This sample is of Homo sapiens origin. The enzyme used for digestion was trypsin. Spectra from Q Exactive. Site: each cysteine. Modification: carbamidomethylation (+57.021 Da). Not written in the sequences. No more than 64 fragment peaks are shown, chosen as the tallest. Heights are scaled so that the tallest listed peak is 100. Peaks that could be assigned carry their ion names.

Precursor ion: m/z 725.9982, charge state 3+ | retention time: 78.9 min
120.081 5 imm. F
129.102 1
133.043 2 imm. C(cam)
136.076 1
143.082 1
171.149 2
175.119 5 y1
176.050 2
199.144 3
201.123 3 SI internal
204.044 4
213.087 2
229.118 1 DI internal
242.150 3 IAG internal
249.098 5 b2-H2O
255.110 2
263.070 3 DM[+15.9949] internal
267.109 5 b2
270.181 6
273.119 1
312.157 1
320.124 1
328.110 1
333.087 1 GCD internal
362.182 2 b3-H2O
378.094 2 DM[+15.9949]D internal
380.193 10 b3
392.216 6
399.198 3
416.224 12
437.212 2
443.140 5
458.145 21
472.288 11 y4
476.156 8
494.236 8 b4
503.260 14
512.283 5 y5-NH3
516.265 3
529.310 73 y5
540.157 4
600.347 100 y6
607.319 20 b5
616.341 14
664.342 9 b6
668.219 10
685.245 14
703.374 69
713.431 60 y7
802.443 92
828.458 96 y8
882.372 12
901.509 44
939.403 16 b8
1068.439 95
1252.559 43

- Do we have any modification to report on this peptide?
  Yes, the peptide has oxidation on M9.

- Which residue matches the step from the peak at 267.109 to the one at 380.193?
  The observed gap, 113.084, agrees with the residue mass of leucine or isoleucine (L/I), 113.084.

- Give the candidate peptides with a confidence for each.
  EHINLGCDM[+15.9949]DFDIAGPSIR
Reliability: 99%

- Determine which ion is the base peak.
  You are looking at y6 at m/z 600.347, which corresponds to the last 6 residues (AGPSIR), charge 1+.

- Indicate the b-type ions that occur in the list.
  b2, b3, b4, b5, b6 and b8.

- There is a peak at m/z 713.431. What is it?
  The peak at m/z 713.431 is assigned to y7, which represents the last 7 residues (IAGPSIR), charge 1+.

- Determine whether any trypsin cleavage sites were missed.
  There are none.